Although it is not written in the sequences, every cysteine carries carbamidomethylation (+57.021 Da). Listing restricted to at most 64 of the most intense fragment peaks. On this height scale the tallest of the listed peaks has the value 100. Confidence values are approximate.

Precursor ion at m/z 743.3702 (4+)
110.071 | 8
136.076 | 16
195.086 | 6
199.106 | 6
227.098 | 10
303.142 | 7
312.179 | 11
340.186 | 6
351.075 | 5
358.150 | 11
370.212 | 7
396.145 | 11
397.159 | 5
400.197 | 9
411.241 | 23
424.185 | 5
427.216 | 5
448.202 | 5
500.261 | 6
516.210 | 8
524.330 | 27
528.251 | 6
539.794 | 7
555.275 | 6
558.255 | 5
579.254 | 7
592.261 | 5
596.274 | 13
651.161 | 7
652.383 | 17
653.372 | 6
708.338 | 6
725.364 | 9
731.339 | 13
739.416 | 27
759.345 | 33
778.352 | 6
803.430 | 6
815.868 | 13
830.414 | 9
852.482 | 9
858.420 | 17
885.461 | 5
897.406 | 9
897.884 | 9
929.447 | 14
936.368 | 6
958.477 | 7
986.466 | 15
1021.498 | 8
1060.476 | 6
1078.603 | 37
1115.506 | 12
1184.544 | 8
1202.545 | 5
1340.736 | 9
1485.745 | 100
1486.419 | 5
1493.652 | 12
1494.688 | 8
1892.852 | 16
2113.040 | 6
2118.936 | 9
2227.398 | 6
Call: YREFYVAGESYAGHYVPELSQLVHR, 0.99
PTMs: none
Molecular formula: C137H196N36O39
Calculated monoisotopic mass: 2969.4460 Da
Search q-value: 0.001
Stretches of unproven order: Y1-F4, A12-G13, P17-E18, H24-R25
Ion assignments: 110.071 (immonium H), 136.076 (immonium Y), 195.086 (internal GH), 303.142 (b2-NH3), 312.179 (y2), 340.186 (internal PEL), 358.150 (internal GHY), 370.212 (y6++), 400.197 (internal HYV), 411.241 (y3), 427.216 (internal PELS), 524.330 (y4), 539.794 (y9++), 555.275 (internal PELSQ), 558.255 (b9++), 579.254 (b4-NH3), 596.274 (b4), 652.383 (y5), 739.416 (y6), 759.345 (b5), 803.430 (y14++), 815.868 (b14++), 830.414 (a6), 858.420 (b6), 897.406 (b15++), 929.447 (b7), 958.477 (a8), 986.466 (b8), 1021.498 (y18++), 1078.603 (y9), 1115.506 (b9), 1184.544 (b10-H2O), 1202.545 (b10), 1340.736 (y11), 1493.652 (b13), 1892.852 (b16), 2113.040 (y19), 2118.936 (b18)

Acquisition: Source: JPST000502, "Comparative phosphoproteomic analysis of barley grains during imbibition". The study asks how after-ripening, which reduces grain dormancy, changes phosphosignaling in barley embryos during water imbibition. Freshly harvested and after-ripened half-grains were imbibed for 0, 1, 3 and 10 h, and the phosphoproteomes of the dissected embryos were compared. The sample: organism: Hordeum vulgare; strain: Golden Promise; material: embryo; extract: phosphopeptide enrichment (HAMMOC, titania). Proteins were proteolysed with trypsin. What were the spectra measured on? TripleTOF 5600.